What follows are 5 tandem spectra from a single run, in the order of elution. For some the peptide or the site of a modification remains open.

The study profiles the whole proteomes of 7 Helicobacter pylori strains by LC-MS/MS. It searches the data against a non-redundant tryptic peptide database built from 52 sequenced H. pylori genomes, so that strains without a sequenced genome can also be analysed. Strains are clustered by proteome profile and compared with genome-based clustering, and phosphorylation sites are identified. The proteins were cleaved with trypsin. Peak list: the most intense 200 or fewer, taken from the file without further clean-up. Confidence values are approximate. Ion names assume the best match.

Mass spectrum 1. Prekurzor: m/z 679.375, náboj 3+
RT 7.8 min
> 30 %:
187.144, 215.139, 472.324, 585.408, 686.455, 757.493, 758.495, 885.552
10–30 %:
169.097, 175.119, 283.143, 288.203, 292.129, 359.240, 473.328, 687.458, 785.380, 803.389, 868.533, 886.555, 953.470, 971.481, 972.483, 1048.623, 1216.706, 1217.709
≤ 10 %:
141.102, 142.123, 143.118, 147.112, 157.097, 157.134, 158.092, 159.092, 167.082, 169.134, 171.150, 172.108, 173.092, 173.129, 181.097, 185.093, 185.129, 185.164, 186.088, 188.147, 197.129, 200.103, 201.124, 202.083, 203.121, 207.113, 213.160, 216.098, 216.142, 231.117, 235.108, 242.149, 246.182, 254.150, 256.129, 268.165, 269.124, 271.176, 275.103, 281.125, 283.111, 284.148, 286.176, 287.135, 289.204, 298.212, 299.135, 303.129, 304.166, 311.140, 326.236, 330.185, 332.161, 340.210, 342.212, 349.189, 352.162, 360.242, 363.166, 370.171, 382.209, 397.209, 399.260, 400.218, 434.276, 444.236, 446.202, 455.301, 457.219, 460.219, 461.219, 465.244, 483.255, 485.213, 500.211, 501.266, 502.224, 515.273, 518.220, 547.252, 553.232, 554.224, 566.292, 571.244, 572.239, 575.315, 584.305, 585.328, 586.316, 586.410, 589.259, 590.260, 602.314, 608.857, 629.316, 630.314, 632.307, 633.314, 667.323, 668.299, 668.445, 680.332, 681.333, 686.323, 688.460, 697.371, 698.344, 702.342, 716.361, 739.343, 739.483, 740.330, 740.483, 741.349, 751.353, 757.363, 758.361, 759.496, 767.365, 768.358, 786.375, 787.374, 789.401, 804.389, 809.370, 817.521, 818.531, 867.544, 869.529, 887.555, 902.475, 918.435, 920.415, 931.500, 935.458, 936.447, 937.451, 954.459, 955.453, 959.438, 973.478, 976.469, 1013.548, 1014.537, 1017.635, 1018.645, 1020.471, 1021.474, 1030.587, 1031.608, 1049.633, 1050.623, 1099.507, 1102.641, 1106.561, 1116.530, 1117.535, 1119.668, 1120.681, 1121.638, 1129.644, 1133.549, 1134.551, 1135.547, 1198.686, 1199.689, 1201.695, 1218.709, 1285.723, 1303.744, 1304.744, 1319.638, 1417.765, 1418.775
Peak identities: y1 175.119 | y2 288.203 | y3 359.240 | y4 472.324 | y5 585.408 | y6 686.455 | y7 757.493 | y8 885.552 | y9 1048.623 | y11 1216.706 | y11++ 608.857 | y12 1303.744 | b2 215.139 | b3 286.176 | b5 400.218 | b6 501.266 | b7 602.314 | y1-NH3 158.092 | y2-NH3 271.176 | y3-NH3 342.212 | y4-NH3 455.301 | y6-H2O 668.445 | y7-H2O 739.483 | y8-H2O 867.544 | y8-NH3 868.533 | y8-H2O++ 434.276 | y11-H2O 1198.686 | y11-NH3 1199.689 | y12-H2O 1285.723 | b2-H2O 197.129 | b3-H2O 268.165 | b5-H2O 382.209 | b6-H2O 483.255 | b7-H2O 584.305 | a2 187.144 | int. PA-CO 141.102 | int. SP-CO 157.097 | int. LA-CO 157.134 | int. SP-H2O 167.082 | int. PA 169.097 | int. QA-CO 172.108 | int. AT 173.092 | int. SP 185.093 | int. LA 185.129 | int. AGG 186.088 | int. QA 200.103 | int. AY-CO 207.113 | int. QS 216.098 | int. AY 235.108 | int. LAG 242.149 | int. SPA 256.129 | int. AGGT 287.135 | int. YQ 292.129 | int. LLA 298.212 | int. PAY 332.161 | int. AYQ 363.166 | int. ATLL 399.260 | int. PAYQ 460.219 | int. PAYQAT 632.307 | a2 M+1 188.147 | b2 M+1 216.142 | y2 M+1 289.204 | y3 M+1 360.242 | int. PAYQ M+1 461.219 | y4 M+1 473.328 | y5 M+1 586.410 | int. PAYQAT M+1 633.314 | y6 M+1 687.458 | y6 M+2 688.460 | y7-H2O M+1 740.483 | y7 M+1 758.495 | y7 M+2 759.496 | y8-NH3 M+1 869.529 | y8 M+1 886.555 | y8 M+2 887.555 | y9 M+1 1049.633 | y9 M+2 1050.623 | y11 M+1 1217.709 | y11 M+2 1218.709 | y12 M+1 1304.744
What it could be:
1. TLAGGTTQSPAYQATLLALR selected as M+3	99%
From protein: HopQ (hopQ, Q3KRW3)

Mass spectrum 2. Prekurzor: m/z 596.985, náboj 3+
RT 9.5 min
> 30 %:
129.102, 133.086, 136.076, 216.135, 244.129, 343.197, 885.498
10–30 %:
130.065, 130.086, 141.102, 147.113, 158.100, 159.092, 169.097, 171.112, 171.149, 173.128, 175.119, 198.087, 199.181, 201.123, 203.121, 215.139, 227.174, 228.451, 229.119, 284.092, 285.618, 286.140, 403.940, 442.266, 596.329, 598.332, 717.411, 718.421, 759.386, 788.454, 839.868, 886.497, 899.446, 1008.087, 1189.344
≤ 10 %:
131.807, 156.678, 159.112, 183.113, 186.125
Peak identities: y1 147.113 | y6 717.411 | y7 788.454 | y8 885.498 | b2 244.129 | b3 343.197 | b4 442.266 | y1-H2O 129.102 | y1-NH3 130.086 | a2 216.135 | y8 M+1 886.497
What it could be:
1. [Carbamidomethyl]-SVVVEFDAPATQDLIK	40%

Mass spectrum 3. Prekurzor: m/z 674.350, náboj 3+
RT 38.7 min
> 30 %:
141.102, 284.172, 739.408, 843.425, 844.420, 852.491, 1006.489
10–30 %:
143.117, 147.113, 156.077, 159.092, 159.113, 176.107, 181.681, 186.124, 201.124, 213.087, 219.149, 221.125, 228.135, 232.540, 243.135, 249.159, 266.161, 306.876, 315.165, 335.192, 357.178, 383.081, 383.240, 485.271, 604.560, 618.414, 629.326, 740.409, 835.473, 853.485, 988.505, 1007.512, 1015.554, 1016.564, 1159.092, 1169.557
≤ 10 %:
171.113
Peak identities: y1 147.113 | y2 284.172 | y3 383.240 | y6 739.408 | y7 852.491 | y8 1015.554 | b1 186.124 | b2 315.165 | b4 485.271 | b4++ 243.135 | b6 629.326 | b8 843.425 | b9 1006.489 | b10 1169.557 | y2-H2O 266.161 | y7-NH3 835.473 | int. GL-CO 143.117 | int. GL 171.113 | int. IN 228.135 | int. INE 357.178 | y6 M+1 740.409 | b8 M+1 844.420 | y7 M+1 853.485 | y8 M+1 1016.564
What it could be:
1. [Carbamidomethyl]-KEGLGSVDYYINELVHK	45%
2. K[Carbamidomethyl]EGLGSVDYYINELVHK	40%
Localization is not certain.
From protein: Superoxide dismutase [Fe] (sodB, P43312)

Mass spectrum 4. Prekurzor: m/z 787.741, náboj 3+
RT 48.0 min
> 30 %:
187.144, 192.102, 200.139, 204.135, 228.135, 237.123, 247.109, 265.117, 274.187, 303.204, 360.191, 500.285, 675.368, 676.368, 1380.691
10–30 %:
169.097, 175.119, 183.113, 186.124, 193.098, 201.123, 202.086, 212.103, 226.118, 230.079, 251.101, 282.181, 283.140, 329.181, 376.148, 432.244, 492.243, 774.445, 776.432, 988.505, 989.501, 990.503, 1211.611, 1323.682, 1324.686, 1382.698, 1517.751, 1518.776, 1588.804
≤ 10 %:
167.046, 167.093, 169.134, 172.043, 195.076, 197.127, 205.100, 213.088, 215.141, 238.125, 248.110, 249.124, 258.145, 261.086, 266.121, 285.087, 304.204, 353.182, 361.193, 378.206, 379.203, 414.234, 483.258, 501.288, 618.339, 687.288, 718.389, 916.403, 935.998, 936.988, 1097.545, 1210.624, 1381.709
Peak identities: y2 204.135 | y3 303.204 | y4 432.244 | y6 618.339 | y7 675.368 | y8 774.445 | y11 1210.624 | y12 1323.682 | y13 1380.691 | y14 1517.751 | y15 1588.804 | b2 265.117 | b3 378.206 | b4 492.243 | y2-H2O 186.124 | y4-H2O 414.234 | y7-H2O++ 329.181 | y8-NH3++ 379.203 | b2-H2O 247.109 | b3-H2O 360.191 | a2 237.123 | int. PA 169.097 | int. IS-H2O 183.113 | int. TI-CO 187.144 | int. TI-H2O 197.127 | int. IN-CO 200.139 | int. IS 201.123 | int. NP 212.103 | int. TI 215.141 | int. IN 228.135 | int. GIS 258.145 | int. AHG 266.121 | int. PAI 282.181 | int. NPA 283.140 | a2 M+1 238.125 | b2-H2O M+1 248.110 | y3 M+1 304.204 | b3-H2O M+1 361.193 | y7 M+1 676.368 | y12 M+1 1324.686 | y13 M+1 1381.709 | y14 M+1 1518.776
What it could be:
1. YTINPAIAHGISE[Carbamidomethyl]YVGSVEVGK	50%
2. YTINPAIAH[Carbamidomethyl]GISEYVGSVEVGK	20%
Localization is not certain.

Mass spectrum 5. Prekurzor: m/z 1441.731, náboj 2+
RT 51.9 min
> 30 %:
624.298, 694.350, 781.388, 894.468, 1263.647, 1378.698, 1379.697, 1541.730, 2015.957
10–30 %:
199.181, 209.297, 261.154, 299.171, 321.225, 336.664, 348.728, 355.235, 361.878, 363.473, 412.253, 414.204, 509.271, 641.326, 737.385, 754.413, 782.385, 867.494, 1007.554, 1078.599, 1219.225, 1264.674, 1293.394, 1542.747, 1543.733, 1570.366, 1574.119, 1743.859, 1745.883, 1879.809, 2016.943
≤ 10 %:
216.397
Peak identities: y2 261.154 | y4 509.271 | y6 694.350 | y7 781.388 | y8 894.468 | y9 1007.554 | y10 1078.599 | y12 1263.647 | y13 1378.698 | y14 1541.730 | y16 1743.859 | y19 2015.957 | b3 355.235 | b4 412.253 | b7 754.413 | b8 867.494 | b7-NH3 737.385 | a2 199.181 | int. IQG 299.171 | int. QGLD 414.204 | y7 M+1 782.385 | y13 M+1 1379.697 | y14 M+1 1542.747 | y14 M+2 1543.733 | y19 M+1 2016.943
What it could be:
1. LIQGLDNIGNTTTYN[Deamidated]GQALLSGQFTNK	95%
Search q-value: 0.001 | From protein: Flagellin A (flaA, P0A0S1)